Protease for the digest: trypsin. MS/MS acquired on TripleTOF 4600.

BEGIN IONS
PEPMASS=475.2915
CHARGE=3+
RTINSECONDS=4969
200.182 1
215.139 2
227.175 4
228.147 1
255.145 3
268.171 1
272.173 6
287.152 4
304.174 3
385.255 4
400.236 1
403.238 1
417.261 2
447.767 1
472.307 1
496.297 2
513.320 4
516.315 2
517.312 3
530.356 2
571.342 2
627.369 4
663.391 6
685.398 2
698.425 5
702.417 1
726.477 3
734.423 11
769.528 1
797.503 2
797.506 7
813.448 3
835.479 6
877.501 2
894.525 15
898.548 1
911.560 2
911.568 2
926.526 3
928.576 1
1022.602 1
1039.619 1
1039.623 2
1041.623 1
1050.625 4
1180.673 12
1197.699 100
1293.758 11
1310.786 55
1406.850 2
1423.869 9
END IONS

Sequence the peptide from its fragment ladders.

Precursor (3+) at m/z 475.2915: neutral mass 1422.853 Da.

y ladder (C-terminus first), start = water + proton (19.018):
y2 272.173: +253.155 = maybe P + R; order not shown
y3 385.255: +113.082 = L/I
y4 513.320: +128.065 = Q
y5 627.369: +114.049 = N
y(n) 894.525: +267.156 = a stretch that the mass alone does not identify
y(n) 1050.625: +156.100 = R
y(n) 1197.699: +147.074 = F
y(n) 1310.786: +113.087 = L/I
The gap from the last y ion to the whole peptide (MH+) is 113.07, which corresponds to L/I

b series, N-terminal residue first, counted from a proton (1.007):
b2 227.175: +226.168 = maybe L/I + L/I
b4 530.356: +303.181 = maybe F + R; order not shown
b6 726.477: +196.121 = maybe P + V; order not shown
b7 797.503: +71.026 = A
b8 911.560: +114.057 = N
b9 1039.619: +128.059 = Q
Last b -> MH+ - H2O (whole peptide): 366.23 = a stretch that the mass alone does not identify

Combined: LLFR[196.121]ANQL[253.155]. These steps give only the mass of each gap. L is written for L/I.

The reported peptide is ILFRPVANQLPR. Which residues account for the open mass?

196.121 Da is PV, whose residues add up to 196.121.
253.155 Da is PR, whose residues add up to 253.154.
Peptide mass: 1422.846 Da (calculated).

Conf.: confident, 99%
Identified fragments:
  1197.699 y10
  1310.786 y11
  894.525 y8
  1180.673 y10-NH3
  1293.758 y11-NH3
  1423.869 p
  272.173 y2
  627.369 y5
  1050.625 y9
  513.320 y4
  227.175 b2
  385.255 y3
  255.145 y2-NH3
  726.477 b6
  517.312 y9-NH3++
  877.501 y8-NH3
  496.297 y4-NH3
  530.356 b4
  797.503 b7
  911.560 b8
  1039.619 b9
  1022.602 b9-NH3
  447.767 y8++